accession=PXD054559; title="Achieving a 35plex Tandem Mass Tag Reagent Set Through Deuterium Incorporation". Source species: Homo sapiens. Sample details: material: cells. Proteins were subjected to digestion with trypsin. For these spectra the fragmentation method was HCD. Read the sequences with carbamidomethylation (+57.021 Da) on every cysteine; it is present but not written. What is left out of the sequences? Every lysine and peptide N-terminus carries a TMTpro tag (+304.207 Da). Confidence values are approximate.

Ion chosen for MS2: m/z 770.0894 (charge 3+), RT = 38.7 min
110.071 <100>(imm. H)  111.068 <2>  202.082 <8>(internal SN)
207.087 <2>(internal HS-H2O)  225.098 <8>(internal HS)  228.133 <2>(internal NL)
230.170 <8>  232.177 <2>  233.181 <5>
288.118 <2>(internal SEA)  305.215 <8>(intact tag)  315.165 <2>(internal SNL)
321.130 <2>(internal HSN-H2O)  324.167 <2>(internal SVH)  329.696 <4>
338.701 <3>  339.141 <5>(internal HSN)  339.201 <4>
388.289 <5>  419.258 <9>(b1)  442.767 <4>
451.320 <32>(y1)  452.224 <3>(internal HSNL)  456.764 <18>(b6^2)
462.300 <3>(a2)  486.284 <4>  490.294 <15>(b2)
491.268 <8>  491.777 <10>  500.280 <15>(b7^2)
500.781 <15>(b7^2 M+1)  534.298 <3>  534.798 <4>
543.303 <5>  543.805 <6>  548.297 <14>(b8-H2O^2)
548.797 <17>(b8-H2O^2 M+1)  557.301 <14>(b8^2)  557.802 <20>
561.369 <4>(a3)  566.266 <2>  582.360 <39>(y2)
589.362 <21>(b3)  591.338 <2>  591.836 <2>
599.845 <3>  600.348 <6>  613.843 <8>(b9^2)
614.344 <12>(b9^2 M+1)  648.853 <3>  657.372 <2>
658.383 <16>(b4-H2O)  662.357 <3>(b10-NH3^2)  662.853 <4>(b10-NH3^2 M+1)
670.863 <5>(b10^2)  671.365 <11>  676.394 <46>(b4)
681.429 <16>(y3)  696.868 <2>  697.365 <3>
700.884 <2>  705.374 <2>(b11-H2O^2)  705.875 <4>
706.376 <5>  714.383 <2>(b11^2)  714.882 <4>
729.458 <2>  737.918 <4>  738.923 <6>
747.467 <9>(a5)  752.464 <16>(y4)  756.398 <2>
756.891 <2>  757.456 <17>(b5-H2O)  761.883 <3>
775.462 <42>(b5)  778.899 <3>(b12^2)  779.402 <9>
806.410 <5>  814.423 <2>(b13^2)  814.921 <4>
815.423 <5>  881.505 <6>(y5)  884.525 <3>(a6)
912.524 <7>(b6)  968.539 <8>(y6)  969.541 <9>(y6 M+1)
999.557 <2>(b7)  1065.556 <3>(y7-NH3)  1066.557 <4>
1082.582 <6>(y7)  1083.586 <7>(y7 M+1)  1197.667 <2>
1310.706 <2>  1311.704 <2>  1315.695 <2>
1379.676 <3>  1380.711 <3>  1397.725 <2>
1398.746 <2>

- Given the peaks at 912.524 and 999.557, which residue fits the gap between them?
  With a residue mass of 87.032, serine (S) matches the gap of 87.033.

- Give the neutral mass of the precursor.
  2307.246 Da, where the mass equals 3 times (m/z − 1.00728).

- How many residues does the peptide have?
  Length: 16 residues.

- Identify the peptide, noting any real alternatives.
  NAVSVHSNLNSEAVMK
Assignment confidence: 0.99

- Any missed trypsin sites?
  None.

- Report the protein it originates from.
  Deoxynucleotidyltransferase terminal-interacting protein 2 (DNTTIP2, Q5QJE6), residues 346 to 361.

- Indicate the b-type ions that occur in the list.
  b1, b2, b3, b4, b5, b6, b7, b8, b9, b10, b11, b12 and b13.